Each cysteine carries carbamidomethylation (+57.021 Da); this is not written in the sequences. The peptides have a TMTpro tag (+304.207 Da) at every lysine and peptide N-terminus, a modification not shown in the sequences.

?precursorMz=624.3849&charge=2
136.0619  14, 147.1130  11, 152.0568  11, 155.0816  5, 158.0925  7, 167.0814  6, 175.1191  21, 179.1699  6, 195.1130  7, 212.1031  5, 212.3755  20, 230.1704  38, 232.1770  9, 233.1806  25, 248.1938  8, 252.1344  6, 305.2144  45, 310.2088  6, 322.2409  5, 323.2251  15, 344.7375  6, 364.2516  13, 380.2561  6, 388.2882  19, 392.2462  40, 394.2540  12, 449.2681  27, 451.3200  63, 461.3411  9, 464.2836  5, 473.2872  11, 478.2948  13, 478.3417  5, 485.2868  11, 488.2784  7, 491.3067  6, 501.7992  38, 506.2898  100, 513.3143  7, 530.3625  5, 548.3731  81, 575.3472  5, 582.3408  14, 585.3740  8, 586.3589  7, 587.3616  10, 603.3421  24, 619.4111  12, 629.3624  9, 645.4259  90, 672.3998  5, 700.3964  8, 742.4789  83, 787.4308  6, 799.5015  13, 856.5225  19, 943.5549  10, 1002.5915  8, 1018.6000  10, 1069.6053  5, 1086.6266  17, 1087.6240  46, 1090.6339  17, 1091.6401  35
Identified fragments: 451.3200 [y1 +K], 548.3731 [y2 +P], 645.4259 [y3 +P], 742.4789 [y4 +P], 799.5015 [y5 +G], 856.5225 [y6 +G], 392.2462 [b1 +S], 449.2681 [b2 +G], 506.2898 [b3 +G], 603.3421 [b4 +P], 700.3964 [b5 +P], 530.3625 [y2-H2O], 488.2784 [b3-H2O], 364.2516 [a1], 478.2948 [a3], 575.3472 [a4], 672.3998 [a5], 155.0816 [GP internal], 195.1130 [PP internal], 212.1031 [GGP internal], 252.1344 [GPP internal], 305.2144 [cleaved tag]
Assignment: SGGPPPK (confidence 99%)
Modifications: only the fixed ones
Molecular formula: C44[13C]14H96N10[15N]4O15
Intensity explained: 55%
Bonds covered: 6 of 6
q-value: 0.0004
Measured neutral mass: 1246.755 Da
Order not shown by the fragments: none

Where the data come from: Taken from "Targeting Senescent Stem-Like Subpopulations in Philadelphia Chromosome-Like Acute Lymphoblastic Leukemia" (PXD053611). Organism(s): Mus musculus. Experimental condition: run type: fraction series; material: leukemia cells from xenograft; health: CRLF2-rearranged Ph-like B-cell acute lymphoblastic leukemia; treatment: ruxolitinib in vivo; extract: TiO2 phosphopeptide enrichment; mixed channels: ruxolitinib 0, 3, 7, 28, 56 days in two xenograft models; fraction: 12. Digest: trypsin. MS/MS on Q Exactive HF, fragmentation by HCD.